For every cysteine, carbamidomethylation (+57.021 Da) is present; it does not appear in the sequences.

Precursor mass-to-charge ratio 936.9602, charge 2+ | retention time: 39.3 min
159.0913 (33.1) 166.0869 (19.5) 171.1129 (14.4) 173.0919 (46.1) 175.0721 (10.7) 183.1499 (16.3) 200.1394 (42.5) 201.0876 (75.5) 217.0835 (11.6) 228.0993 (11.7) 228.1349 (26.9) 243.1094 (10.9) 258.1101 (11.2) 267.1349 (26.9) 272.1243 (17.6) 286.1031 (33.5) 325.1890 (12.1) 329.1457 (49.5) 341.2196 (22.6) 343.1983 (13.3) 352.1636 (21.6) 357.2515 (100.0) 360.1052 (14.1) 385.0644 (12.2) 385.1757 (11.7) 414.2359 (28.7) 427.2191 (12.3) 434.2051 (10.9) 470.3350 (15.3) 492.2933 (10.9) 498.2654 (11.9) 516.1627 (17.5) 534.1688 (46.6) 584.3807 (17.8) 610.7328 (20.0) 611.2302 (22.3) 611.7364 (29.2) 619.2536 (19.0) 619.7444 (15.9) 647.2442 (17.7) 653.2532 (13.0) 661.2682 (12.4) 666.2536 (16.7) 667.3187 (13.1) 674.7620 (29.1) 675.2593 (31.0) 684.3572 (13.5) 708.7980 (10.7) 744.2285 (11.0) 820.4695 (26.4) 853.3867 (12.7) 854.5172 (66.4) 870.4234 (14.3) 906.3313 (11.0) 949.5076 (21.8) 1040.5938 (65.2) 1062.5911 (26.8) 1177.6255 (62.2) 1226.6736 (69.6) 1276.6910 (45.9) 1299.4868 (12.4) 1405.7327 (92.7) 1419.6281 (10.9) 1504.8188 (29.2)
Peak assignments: 357.2515 y3 +PIK, 470.3350 y4 +I, 584.3807 y5 +N, 854.5172 y8 +GNV, 1040.5938 y9 +W, 1226.6736 y10 +W, 175.0721 b2 +SS, 534.1688 b5 +EDD, 286.1031 b3-18, 516.1627 b5-18, 325.1890 internal-NIP, 360.1052 internal-EDD, 159.0913 immonium W
Call: SSEDDIWWGNVNIPIK
P(correct): 0.99
PTMs: none
Formula: C85H125N21O27
Calculated monoisotopic mass: 1871.9054 Da
Matched intensity: 30%
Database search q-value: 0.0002
Residues whose order the peaks leave open: E3-D5, G9-V11, P14-K16
Probable second peptide in the scan: GNPTVEVDLETNLGIFR/2 at m/z 937.49, with 492.2933 y4, 820.4695 y7, 1177.6255 y10, 1276.6910 y11, 1405.7327 y12

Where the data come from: Sample details: organism: Plasmodium falciparum; strain: NF54; extract: streptavidin pull-down of biotinylated proteins; method: nanoLC-MS/MS Orbitrap Exploris 480 DDA positive mode. Proteolysis: trypsin. Note that fragmentation was by HCD.